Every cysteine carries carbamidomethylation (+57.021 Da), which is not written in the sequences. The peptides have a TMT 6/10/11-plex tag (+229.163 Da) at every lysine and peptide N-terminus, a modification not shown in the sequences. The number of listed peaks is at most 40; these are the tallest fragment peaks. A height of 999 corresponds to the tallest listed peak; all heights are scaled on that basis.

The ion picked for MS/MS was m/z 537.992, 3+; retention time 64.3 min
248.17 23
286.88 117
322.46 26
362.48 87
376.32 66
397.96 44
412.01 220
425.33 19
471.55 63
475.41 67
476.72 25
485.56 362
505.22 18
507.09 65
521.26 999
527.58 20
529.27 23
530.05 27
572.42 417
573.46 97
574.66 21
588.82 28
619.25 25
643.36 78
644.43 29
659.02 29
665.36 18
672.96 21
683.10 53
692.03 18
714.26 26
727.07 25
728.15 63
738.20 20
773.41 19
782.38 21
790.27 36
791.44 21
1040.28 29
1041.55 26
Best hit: VAHADVFAPVK
Assignment confidence: firm
Close rivals: nothing close
Mods: only the fixed ones
Explained intensity: 75%
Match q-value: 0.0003
Species: Homo sapiens
Residues whose order the peaks leave open: V1-D5
Assigned peaks:
248.17 23 ?
286.88 117 y3++
322.46 26 ?
362.48 87 b5++
376.32 66 y1
397.96 44 ?
412.01 220 b6++
425.33 19 ?
471.55 63 ?
475.41 67 y2
476.72 25 ?
485.56 362 b7++
505.22 18 ?
507.09 65 ?
521.26 999 b8++
527.58 20 ?
529.27 23 ?
530.05 27 ?
572.42 417 y3
573.46 97 y3 13C
574.66 21 ?
588.82 28 ?
619.25 25 ?
643.36 78 y4
644.43 29 y4 13C
659.02 29 ?
665.36 18 ?
672.96 21 ?
683.10 53 ?
692.03 18 ?
714.26 26 ?
727.07 25 ?
728.15 63 ?
738.20 20 ?
773.41 19 ?
782.38 21 ?
790.27 36 ?
791.44 21 ?
1040.28 29 ?
1041.55 26 ?

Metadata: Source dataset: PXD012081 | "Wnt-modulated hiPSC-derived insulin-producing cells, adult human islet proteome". The sample analysed here came from Homo sapiens. Experimental condition: run type: fraction series; material: hiPSC-derived pancreatic endocrine cells and adult pancreatic islets (mixed in TMT pool); extract: basic pH reversed-phase peptide fraction. Digestion enzyme: trypsin. Instrument: Orbitrap Fusion; fragmentation: CID. MS2 resolution: low (0.5 m/z tolerance).